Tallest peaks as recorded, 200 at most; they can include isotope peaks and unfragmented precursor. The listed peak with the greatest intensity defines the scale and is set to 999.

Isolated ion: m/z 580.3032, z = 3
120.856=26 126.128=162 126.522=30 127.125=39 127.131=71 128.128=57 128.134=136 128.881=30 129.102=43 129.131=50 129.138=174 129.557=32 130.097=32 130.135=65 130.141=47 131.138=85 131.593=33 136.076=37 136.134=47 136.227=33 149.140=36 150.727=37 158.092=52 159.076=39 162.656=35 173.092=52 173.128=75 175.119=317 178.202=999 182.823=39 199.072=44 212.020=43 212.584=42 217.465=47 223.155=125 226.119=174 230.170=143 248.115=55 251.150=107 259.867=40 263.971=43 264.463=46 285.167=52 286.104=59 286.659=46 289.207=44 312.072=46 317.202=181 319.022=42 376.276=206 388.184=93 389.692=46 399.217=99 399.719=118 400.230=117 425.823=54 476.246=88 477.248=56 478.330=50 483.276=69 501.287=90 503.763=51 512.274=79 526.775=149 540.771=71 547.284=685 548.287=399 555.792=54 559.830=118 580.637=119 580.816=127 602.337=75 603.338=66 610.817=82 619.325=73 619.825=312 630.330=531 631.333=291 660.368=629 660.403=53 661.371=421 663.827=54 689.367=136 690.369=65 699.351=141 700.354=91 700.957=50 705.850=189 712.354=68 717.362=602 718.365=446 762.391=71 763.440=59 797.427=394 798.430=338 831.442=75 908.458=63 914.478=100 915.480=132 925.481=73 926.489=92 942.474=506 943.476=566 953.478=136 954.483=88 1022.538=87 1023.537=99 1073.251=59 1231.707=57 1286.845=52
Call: [+229.1629]-SPSESPQHIAATER
Confidence: near certain, 99%
PTMs: a TMT 6/10/11-plex tag on the N-terminus
Molecular formula: C70[13C]4H120N21[15N]O26
Theoretical neutral mass: 1737.8849 Da
Mass error: +1.7 ppm
Matched intensity: 64%
Cleavages seen: 10 of 13
Taxon: Mus musculus
Order taken from the database: P2-S3, A11-E13
Peak identities:
126.128,reporter
127.125,reporter
127.131,reporter
128.128,reporter
128.134,reporter
129.131,reporter
129.138,reporter
130.135,reporter
130.141,reporter
131.138,reporter
158.092,y1-NH3
173.092,int(AT)
175.119,y1
223.155,int(HI-CO)
226.119,int(PQ)
230.170,intact tag
251.150,int(HI)
289.207,a1
317.202,b1
388.184,y3-NH3
399.217,y7²⁺
476.246,y4
477.248,y4+i
483.276,b3-H2O
501.287,b3
547.284,y5
548.287,y5+i
602.337,a4
630.330,b4
631.333,b4+i
660.368,y6
661.371,y6+i
689.367,a5
690.369,a5+i
699.351,b5-H2O
700.354,b5-H2O+i
717.362,b5
718.365,b5+i
797.427,y7
798.430,y7+i
908.458,y8-NH3
914.478,a7
925.481,y8
942.474,b7
943.476,b7+i
1022.538,y9
1023.537,y9+i

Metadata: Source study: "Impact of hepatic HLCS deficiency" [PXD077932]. Sample: Mus musculus. Recorded for this sample: run type: fraction series; material: liver; genotype: Hlcs floxed; time: 24 h fasted; tmt mix: eGFP-injected control and iCre-injected Hlcs liver knockout; fraction: 6. The proteins underwent trypsin digestion. The instrument in this experiment was Orbitrap Fusion Lumos; ions were fragmented by HCD.